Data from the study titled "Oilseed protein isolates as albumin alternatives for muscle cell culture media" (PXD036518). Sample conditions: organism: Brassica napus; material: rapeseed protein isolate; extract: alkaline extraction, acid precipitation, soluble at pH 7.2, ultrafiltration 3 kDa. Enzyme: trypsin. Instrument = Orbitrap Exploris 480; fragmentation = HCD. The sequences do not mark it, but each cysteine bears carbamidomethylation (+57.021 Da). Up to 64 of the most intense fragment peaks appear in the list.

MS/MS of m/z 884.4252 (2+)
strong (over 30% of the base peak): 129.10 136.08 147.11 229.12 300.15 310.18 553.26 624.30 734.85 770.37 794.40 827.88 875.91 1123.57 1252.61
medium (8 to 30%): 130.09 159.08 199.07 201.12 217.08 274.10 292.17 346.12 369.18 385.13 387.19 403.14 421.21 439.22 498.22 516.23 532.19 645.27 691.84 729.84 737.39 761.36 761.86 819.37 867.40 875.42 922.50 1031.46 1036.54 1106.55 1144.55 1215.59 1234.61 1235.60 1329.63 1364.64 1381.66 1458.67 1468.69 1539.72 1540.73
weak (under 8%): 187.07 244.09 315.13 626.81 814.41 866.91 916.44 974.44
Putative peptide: IDASEESNKGIANEYK (0.99)
PTMs: none; Theoretical neutral mass: 1766.8323 Da; Share of listed intensity explained: 95%; Bond coverage: 15 of 15; Order taken from the database: none
Annotation: 129.10 (y1-H2O+) | 130.09 (y1-NH3+) | 136.08 (imm. Y) | 147.11 (y1+) | 159.08 (int AS) | 187.07 (int DA) | 199.07 (int SE-H2O) | 201.12 (a2+) | 217.08 (int SE) | 229.12 (b2+) | 244.09 (int NE) | 274.10 (int DAS) | 292.17 (y2-H2O+) | 300.15 (b3+) | 310.18 (y2+) | 315.13 (int ANE) | 346.12 (int SEE) | 369.18 (b4-H2O+) | 387.19 (b4+) | 403.14 (int DASE) | 421.21 (y3-H2O+) | 439.22 (y3+) | 498.22 (b5-H2O+) | 516.23 (b5+) | 553.26 (y4+) | 624.30 (y5+) | 626.81 (y11++) | 645.27 (b6+) | 729.84 (b14++) | 734.85 (y13++) | 737.39 (y6+) | 761.36 (y14-H2O++) | 761.86 (y14-NH3++) | 770.37 (y14++) | 794.40 (y7+) | 819.37 (y15-NH3++) | 827.88 (y15++) | 875.42 (precursor-H2O++) | 875.91 (precursor-NH3++) | 922.50 (y8+) | 974.44 (b9+) | 1031.46 (b10+) | 1036.54 (y9+) | 1106.55 (y10-NH3+) | 1123.57 (y10+) | 1144.55 (b11+) | 1215.59 (b12+) | 1234.61 (y11-H2O+) | 1235.60 (y11-NH3+) | 1252.61 (y11+) | 1329.63 (b13+) | 1364.64 (y12-NH3+) | 1381.66 (y12+) | 1458.67 (b14+) | 1468.69 (y13+) | 1539.72 (y14+) | 1540.73 (y14+ 13C)